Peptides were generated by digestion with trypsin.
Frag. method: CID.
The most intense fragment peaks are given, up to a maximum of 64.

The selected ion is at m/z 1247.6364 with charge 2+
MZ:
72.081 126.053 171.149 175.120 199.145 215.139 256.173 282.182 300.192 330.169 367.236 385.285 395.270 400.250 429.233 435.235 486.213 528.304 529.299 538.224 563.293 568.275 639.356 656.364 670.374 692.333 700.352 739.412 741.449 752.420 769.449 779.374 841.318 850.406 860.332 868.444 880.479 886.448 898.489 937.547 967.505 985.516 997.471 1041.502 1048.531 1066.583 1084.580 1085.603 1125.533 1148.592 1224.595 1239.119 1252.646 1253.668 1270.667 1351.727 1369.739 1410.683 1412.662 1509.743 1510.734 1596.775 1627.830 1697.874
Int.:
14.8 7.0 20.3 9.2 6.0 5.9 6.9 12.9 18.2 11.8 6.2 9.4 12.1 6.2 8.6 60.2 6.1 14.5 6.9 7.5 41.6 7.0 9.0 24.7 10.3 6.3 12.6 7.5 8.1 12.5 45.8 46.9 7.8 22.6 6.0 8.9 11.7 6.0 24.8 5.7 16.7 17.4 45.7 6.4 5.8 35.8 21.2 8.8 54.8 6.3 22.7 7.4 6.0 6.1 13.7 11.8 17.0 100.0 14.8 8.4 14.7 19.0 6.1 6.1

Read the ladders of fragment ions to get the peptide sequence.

Precursor m/z 1247.6364 at 2+ works out to 2493.258 Da neutral mass.

y ions, from the C-terminus, starting at water plus a proton (19.018):
y1 175.120: +156.102 = R
y3 435.235: +260.115 = a gap consistent with L/I + M(+15.99), or P + Y
y4 563.293: +128.058 = Q
y5 692.333: +129.040 = E
y6 779.374: +87.041 = S
y7 850.406: +71.032 = A
y8 997.471: +147.065 = F
y9 1125.533: +128.062 = Q
y10 1224.595: +99.062 = V
y11 1410.683: +186.088 = W
y12 1509.743: +99.060 = V
y13 1596.775: +87.032 = S
How far from the last y ion to MH+? 897.49 = a gap, left open

Reading the b ions from the N-terminus, with a proton (1.007) as the start:
b2 199.145: +198.138 = a mass that would fit V + V
b3 300.192: +101.047 = T
b5 528.304: +228.112 = a gap consistent with D + L/I, or E + V, or M + P
b6 656.364: +128.060 = Q
b7 769.449: +113.085 = L/I
b8 898.489: +129.040 = E
b9 985.516: +87.027 = S
b10 1084.580: +99.064 = V
b11 1270.667: +186.087 = W
b12 1369.739: +99.072 = V

Partial sequence: [gap 198.138]T[gap 228.112]QLESVWVQFASEQ[gap 260.115]R. Read L as L or I.

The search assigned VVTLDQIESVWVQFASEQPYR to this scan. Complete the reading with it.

VV accounts for the 198.138 gap (calc. 198.137).
LD accounts for the 228.112 gap (calc. 228.111).
PY accounts for the 260.115 gap (calc. 260.116).
Peptide mass: 2493.254 Da (calculated).

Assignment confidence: secure
What each peak is: 175.120 y1, 435.235 y3, 563.293 y4, 692.333 y5, 779.374 y6, 850.406 y7, 997.471 y8, 1125.533 y9, 1224.595 y10, 1410.683 y11, 1509.743 y12, 1596.775 y13, 1041.502 y17²⁺, 199.145 b2, 300.192 b3, 528.304 b5, 656.364 b6, 769.449 b7, 898.489 b8, 985.516 b9, 1084.580 b10, 1270.667 b11, 1369.739 b12, 282.182 b3-H2O, 395.270 b4-H2O, 752.420 b7-NH3, 880.479 b8-H2O, 967.505 b9-H2O, 1066.583 b10-H2O, 1252.646 b11-H2O, 1351.727 b12-H2O, 1627.830 b14-NH3, 1697.874 b15-H2O, 171.149 a2, 741.449 a7, 1239.119 p-NH3²⁺, 215.139 int. TL, 429.233 int. VTLD, 72.081 imm(V), 1510.734 y12 13C